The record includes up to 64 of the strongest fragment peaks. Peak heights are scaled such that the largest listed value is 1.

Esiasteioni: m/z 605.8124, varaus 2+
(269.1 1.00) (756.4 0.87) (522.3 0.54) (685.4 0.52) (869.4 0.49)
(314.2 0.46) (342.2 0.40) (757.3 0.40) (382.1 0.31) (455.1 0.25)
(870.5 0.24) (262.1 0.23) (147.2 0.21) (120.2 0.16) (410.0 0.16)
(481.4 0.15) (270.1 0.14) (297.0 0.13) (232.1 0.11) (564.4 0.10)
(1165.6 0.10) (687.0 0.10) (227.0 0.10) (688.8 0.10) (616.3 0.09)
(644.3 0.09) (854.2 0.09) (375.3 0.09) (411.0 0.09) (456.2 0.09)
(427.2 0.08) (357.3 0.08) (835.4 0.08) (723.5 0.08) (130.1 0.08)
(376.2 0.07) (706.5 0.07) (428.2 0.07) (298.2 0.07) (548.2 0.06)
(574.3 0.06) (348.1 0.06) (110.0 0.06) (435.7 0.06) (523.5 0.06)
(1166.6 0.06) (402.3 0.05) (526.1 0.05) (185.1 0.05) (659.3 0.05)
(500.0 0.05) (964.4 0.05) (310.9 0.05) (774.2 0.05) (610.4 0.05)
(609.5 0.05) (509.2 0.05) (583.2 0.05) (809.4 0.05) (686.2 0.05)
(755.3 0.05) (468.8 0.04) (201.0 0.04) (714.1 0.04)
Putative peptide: C(+125.05)LLAYFLDK
Est. probability: 99%
Error: -0.1 ppm | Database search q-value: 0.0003 | Neutral mass: 1209.610 Da | Order not fixed by the main ion series: C1-L2
Peak labels:
y6	756.4
y4	522.3
y5	685.4
y7	869.4
a2	314.2
b2	342.2
y6 isotope	757.3
b3	455.1
y7 isotope	870.5
y2	262.1
y1	147.2
immonium F	120.2
y3	375.3
b3 isotope	456.2
a3	427.2
y1-NH3	130.1
y4 isotope	523.5
b4	526.1
b4-NH3	509.2
a1	201.0

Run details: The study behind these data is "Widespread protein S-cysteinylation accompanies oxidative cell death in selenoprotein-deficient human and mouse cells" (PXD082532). Species listed for the study: Homo sapiens and Mus musculus. Experimental condition: extract: in-gel tryptic digest. The protein sample was treated with trypsin for digestion. The instrument was Orbitrap Fusion Lumos, and the fragmentation method was HCD. MS2 resolution: low (0.5 m/z tolerance).